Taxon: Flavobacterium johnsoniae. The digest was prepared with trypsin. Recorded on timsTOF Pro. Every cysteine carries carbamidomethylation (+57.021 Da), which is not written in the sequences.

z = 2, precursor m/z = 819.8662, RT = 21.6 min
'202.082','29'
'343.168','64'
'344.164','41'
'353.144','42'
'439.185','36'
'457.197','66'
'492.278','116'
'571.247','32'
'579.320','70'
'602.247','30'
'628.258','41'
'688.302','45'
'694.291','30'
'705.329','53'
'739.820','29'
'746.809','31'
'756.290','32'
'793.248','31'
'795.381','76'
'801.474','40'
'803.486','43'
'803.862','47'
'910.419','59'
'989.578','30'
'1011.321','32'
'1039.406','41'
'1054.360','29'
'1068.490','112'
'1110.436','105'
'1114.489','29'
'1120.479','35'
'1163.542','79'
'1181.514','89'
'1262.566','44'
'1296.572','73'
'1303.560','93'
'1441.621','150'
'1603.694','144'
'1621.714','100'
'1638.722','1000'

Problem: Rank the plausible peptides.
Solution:
1) NDLNNGTDDTSPTFK [99%]

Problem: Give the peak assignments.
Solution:
1638.722: parent
492.278: y4
1068.490: y10
795.381: y7
1296.572: y12
579.320: y5
457.197: b4
343.168: b3
910.419: y8
705.329: y13(2+)
628.258: b6
439.185: b4-H2O
571.247: b5
202.082: a2